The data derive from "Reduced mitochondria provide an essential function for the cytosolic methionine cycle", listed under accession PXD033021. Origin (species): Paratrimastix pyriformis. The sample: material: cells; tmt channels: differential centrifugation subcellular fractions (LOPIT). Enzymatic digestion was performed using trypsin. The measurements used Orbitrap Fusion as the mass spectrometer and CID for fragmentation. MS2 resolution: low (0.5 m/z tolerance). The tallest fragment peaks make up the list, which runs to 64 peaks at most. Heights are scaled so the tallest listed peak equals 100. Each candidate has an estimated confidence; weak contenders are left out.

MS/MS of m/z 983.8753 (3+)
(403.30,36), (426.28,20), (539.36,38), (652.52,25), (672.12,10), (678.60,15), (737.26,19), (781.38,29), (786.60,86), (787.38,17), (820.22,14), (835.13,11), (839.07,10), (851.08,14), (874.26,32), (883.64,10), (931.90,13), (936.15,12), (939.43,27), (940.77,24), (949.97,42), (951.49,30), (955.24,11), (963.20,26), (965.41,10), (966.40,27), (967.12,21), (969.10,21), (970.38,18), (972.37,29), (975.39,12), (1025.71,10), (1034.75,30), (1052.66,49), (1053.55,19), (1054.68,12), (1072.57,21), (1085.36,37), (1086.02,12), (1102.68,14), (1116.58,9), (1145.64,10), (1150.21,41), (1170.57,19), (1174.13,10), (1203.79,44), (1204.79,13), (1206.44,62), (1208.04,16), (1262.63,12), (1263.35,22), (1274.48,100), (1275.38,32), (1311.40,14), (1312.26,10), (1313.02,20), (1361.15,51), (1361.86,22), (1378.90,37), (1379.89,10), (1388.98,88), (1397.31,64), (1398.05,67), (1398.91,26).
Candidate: [+229.1629]-PVLLETGLPNDVLRPLWAMSDIDR
Probability: 99%
Error: +1.5 ppm
Explained intensity: 49%
Bonds covered: 12 of 23
Protein match: Spectrin beta chain (PAPYR_6314, A0ABQ8UGY5)
Taxon: Paratrimastix pyriformis
Explained peaks: y3 at 403.30, b2 at 426.28, b3 at 539.36, b4 at 652.52, y12 2+ at 737.26, b5 at 781.38, y13 2+ at 786.60, y14-H2O 2+ at 835.13, b14 2+ at 874.26, b7 at 939.43, y16 2+ at 949.97, y8-H2O at 975.39, y18 2+ at 1034.75, b8 at 1052.66, b8 iso1 at 1053.55, b17 2+ at 1072.57, y19 2+ at 1085.36, y10 at 1203.79, y10 iso1 at 1204.79, y21 2+ at 1206.44, y22 2+ at 1262.63, b21 2+ at 1274.48, b11-NH3 at 1361.86, b11 at 1378.90, b11 iso1 at 1379.89